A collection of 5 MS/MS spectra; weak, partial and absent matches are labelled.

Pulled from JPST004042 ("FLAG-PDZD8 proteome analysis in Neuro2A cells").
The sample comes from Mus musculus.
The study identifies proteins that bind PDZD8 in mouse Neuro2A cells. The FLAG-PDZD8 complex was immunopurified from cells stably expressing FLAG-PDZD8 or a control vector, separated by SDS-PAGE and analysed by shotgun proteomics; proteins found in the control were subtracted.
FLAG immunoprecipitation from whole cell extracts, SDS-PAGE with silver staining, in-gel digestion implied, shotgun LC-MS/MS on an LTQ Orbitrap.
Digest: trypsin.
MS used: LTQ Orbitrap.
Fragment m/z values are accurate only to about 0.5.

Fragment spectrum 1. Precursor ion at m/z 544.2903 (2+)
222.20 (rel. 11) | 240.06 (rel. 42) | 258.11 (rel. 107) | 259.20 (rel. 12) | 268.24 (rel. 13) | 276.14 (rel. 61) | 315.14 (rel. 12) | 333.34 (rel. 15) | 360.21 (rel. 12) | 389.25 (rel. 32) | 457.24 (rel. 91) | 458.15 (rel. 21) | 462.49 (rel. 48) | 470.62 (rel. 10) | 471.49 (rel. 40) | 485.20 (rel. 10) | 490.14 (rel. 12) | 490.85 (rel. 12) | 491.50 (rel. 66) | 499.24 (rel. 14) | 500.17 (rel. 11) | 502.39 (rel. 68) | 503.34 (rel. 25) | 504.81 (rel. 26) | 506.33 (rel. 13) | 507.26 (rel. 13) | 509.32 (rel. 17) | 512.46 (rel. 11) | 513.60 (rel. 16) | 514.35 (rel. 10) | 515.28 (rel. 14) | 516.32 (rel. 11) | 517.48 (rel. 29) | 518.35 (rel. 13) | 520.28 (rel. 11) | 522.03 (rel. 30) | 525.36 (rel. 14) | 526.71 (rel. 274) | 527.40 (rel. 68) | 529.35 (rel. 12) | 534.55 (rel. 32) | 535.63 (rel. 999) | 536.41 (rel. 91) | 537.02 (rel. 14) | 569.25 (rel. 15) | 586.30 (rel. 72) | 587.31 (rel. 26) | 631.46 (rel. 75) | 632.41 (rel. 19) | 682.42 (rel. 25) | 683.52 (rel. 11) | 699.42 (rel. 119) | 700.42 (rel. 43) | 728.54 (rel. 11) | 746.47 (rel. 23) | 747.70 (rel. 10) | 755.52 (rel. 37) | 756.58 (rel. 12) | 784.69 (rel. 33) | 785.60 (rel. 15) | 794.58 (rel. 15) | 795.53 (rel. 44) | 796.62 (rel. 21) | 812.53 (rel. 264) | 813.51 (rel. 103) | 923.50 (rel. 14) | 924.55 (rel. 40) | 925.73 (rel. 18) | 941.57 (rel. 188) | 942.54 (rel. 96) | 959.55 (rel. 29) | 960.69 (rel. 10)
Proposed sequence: [Carbamidomethyl]-QRDELIEK (45%); or QRD[Carbamidomethyl]ELIEK (20%)
The doubt is over which residue is modified.
Matched peaks for the leading candidate: {"258.11": "y2-H2O", "276.14": "y2", "389.25": "y3", "457.24": "b3", "458.15": "b3 13C", "502.39": "y4", "503.34": "y4 13C", "535.63": "p-H2O++", "586.30": "b4", "587.31": "b4 13C", "631.46": "y5", "632.41": "y5 13C", "682.42": "b5-NH3", "683.52": "b5-NH3 13C", "699.42": "b5", "700.42": "b5 13C", "746.47": "y6", "795.53": "b6-NH3", "796.62": "b6-NH3 13C", "812.53": "b6", "813.51": "b6 13C", "924.55": "b7-NH3", "925.73": "b7-NH3 13C", "941.57": "b7", "942.54": "b7 13C"}

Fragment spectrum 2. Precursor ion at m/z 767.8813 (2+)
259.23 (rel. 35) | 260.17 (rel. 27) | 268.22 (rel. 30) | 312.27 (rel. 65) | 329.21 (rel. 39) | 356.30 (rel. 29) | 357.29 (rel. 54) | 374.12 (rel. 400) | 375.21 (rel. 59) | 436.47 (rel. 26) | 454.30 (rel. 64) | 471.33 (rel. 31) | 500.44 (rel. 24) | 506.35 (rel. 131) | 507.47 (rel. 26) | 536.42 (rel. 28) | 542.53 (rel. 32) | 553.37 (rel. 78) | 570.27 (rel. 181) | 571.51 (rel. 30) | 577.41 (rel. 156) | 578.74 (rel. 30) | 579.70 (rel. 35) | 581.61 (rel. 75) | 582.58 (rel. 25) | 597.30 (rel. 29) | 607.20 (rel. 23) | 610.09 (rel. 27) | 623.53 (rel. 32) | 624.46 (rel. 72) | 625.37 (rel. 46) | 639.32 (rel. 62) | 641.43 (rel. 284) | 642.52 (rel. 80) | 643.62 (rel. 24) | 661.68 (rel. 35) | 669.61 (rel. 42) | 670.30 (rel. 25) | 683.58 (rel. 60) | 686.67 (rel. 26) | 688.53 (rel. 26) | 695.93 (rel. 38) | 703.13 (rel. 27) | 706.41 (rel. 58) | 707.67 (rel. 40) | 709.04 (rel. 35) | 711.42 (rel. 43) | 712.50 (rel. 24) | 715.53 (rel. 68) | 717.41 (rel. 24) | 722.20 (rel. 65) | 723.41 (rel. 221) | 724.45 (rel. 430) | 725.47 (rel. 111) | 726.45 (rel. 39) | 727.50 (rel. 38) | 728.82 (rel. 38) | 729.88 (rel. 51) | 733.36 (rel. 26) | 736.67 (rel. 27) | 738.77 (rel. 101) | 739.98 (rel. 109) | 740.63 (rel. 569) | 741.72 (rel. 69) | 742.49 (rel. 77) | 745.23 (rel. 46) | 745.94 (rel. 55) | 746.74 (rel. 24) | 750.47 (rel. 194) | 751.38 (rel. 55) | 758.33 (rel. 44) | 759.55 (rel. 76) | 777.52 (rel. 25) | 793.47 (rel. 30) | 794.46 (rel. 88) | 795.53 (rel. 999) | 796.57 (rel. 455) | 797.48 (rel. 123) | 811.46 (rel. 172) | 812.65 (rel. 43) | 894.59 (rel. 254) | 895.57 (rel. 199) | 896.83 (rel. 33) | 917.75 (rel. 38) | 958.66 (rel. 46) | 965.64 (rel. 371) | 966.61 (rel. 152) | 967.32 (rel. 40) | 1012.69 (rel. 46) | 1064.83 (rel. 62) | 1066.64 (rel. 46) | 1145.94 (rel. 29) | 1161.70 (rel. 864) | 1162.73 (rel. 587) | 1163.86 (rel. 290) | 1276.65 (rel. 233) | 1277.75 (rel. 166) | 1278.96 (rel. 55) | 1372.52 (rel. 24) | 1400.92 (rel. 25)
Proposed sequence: [Carbamidomethyl]-SNDPVAVAFADMLK (75%)
Matched peaks: {"259.23": "b2", "356.30": "b3-H2O", "357.29": "b3-NH3", "374.12": "b3", "375.21": "b3 13C", "454.30": "b4-NH3", "471.33": "b4", "506.35": "y4", "507.47": "y4 13C", "553.37": "b5-NH3", "570.27": "b5", "577.41": "y5", "624.46": "b6-NH3", "641.43": "b6", "642.52": "b6 13C", "706.41": "y6-H2O", "723.41": "b7-NH3", "724.45": "y6", "725.47": "y6 13C", "740.63": "b7", "741.72": "b7 13C", "777.52": "y7-H2O", "793.47": "b8-H2O", "794.46": "b8-NH3", "795.53": "y7", "796.57": "y7 13C", "811.46": "b8", "812.65": "b8 13C", "894.59": "y8", "958.66": "b9", "965.64": "y9", "966.61": "y9 13C", "1161.70": "y11", "1162.73": "y11 13C", "1276.65": "y12", "1277.75": "y12 13C"}

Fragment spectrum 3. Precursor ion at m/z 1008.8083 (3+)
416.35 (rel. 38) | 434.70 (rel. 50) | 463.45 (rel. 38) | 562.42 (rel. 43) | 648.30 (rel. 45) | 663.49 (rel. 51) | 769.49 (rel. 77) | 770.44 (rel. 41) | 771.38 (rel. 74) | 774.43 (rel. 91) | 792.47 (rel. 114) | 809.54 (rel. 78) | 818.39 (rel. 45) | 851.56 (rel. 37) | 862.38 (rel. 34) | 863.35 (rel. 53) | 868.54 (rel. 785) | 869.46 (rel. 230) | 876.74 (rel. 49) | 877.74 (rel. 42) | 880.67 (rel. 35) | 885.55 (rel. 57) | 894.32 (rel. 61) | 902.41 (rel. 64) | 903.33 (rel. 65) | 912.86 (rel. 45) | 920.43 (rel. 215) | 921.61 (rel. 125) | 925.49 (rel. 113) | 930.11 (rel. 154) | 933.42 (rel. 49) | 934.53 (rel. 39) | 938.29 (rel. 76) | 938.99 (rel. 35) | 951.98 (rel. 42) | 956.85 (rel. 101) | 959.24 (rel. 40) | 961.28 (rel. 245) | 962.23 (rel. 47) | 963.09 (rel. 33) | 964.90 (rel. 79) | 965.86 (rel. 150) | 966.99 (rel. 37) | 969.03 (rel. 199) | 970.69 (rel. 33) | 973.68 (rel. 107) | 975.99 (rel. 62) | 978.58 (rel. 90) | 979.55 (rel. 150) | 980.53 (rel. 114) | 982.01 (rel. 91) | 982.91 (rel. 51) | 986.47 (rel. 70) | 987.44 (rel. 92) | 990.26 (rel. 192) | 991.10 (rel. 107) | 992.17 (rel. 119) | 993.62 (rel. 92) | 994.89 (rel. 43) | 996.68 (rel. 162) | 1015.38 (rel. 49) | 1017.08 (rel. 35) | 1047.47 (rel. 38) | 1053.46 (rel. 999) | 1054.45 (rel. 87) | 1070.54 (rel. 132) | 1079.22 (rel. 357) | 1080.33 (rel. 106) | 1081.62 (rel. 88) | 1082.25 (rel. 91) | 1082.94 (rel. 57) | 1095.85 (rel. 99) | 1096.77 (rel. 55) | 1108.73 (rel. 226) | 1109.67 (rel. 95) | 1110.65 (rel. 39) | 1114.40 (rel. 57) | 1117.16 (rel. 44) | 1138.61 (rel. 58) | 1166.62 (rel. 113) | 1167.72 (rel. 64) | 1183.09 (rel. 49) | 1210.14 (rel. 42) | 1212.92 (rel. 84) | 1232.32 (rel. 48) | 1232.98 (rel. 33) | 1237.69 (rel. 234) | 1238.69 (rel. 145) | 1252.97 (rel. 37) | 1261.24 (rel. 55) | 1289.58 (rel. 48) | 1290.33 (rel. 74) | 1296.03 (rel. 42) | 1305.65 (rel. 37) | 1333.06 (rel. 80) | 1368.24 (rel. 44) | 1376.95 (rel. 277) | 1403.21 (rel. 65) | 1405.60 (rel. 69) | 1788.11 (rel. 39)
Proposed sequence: [Carbamidomethyl]-SQSSDTEQPSPTSGGGKVAAVQPPEEGPSR (65%)
Matched peaks: {"416.35": "y4", "562.42": "b5", "663.49": "b6", "771.38": "y7", "774.43": "b7-H2O", "792.47": "b7", "868.54": "y8", "869.46": "y8 13C", "902.41": "b8-H2O", "920.43": "b8", "921.61": "b8 13C", "930.11": "b19++", "961.28": "y20++", "965.86": "b20++", "978.58": "y9-H2O", "979.55": "y9-NH3", "980.53": "y9-NH3 13C", "996.68": "y9", "1053.46": "y22++", "1079.22": "b22++", "1117.16": "y23++", "1166.62": "y11", "1167.72": "y11 13C", "1237.69": "y12", "1238.69": "y12 13C", "1376.95": "y28++"}

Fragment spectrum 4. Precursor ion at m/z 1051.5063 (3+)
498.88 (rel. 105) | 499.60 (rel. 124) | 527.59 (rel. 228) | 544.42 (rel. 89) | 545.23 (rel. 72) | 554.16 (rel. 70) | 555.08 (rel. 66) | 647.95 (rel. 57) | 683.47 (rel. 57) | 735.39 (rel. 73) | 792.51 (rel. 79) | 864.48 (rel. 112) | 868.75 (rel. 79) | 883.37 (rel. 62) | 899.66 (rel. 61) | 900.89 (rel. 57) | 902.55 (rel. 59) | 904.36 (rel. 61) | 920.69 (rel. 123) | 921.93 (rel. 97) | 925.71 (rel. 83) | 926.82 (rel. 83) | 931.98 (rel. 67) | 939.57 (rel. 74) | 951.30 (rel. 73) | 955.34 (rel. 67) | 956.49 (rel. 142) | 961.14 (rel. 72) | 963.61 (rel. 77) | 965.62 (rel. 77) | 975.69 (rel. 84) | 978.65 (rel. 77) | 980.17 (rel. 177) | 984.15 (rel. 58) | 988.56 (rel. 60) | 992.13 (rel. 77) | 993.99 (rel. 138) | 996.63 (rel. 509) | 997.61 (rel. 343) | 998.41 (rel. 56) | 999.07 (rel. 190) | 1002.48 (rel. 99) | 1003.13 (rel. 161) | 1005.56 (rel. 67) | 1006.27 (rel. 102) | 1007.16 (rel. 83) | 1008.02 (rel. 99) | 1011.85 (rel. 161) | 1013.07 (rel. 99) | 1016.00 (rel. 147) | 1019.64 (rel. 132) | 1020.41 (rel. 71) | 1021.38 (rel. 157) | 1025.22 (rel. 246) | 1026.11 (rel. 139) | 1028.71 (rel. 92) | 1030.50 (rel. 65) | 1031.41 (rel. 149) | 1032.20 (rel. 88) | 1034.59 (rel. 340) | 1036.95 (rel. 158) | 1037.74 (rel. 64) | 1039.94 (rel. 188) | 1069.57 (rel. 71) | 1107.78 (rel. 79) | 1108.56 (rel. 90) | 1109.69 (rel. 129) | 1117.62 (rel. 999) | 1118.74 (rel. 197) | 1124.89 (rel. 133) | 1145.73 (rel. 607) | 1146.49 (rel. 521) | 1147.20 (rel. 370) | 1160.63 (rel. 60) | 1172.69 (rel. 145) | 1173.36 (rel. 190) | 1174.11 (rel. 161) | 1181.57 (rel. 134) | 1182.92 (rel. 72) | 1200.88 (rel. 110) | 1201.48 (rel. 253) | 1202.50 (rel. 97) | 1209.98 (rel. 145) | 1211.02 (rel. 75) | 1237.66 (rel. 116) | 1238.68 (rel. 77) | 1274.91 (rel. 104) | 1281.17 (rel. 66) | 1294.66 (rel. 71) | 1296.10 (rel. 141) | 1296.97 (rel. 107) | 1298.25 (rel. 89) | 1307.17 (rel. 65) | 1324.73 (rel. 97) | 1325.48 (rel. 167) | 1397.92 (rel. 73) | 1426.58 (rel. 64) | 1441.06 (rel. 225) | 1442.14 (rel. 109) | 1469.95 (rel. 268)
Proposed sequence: unknown

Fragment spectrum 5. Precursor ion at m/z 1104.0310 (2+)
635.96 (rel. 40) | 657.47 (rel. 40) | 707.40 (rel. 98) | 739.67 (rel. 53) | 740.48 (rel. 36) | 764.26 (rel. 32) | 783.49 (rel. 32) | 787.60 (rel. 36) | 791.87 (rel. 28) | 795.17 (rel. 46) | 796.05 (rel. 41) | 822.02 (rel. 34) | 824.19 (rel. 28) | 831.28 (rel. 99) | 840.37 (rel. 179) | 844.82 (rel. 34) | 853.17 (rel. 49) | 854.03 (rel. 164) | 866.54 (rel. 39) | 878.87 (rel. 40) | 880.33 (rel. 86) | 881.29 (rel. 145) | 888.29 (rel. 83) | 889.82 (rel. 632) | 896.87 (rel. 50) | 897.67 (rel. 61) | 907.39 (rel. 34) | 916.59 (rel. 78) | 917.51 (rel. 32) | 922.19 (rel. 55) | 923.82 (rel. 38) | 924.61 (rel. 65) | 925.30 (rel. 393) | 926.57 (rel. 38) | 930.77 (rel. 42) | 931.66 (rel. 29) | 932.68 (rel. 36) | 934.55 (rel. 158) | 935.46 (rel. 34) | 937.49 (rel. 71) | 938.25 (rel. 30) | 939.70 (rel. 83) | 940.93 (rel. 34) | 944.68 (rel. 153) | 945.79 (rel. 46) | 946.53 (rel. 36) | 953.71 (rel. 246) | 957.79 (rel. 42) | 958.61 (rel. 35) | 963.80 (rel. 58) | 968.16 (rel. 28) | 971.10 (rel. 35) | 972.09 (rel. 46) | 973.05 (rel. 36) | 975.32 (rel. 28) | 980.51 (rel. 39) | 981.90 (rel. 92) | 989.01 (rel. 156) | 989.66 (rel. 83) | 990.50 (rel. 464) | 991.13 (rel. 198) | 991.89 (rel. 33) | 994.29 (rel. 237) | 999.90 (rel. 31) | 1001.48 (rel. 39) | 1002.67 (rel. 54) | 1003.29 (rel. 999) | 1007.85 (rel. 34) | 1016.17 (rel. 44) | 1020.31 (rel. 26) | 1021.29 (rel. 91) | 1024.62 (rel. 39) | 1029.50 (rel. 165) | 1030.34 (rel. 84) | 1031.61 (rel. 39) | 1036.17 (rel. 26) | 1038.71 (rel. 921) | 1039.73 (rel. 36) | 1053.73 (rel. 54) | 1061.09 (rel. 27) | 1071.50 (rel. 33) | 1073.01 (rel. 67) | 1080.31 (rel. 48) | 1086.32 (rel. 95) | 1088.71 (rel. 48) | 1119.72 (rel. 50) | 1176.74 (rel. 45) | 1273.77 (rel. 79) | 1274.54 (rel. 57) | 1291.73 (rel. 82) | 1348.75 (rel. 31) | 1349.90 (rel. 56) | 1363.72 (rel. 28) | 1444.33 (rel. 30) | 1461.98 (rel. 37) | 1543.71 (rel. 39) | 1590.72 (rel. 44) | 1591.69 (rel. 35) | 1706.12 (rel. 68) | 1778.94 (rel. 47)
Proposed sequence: LNPHKDNDGGAGDLE[Carbamidomethyl]DSLVAL (55%); or LNPHKDNDGGAGD[Carbamidomethyl]LEDSLVAL (15%)
The doubt is over which residue is modified.
Matched peaks for the leading candidate: {"934.55": "b8", "935.46": "b8 13C", "953.71": "b18++", "990.50": "y19++", "1003.29": "b19++", "1031.61": "y9", "1038.71": "b20++ or y20-H2O++", "1119.72": "b11", "1176.74": "b12", "1291.73": "b13", "1590.72": "b15", "1591.69": "b15 13C"}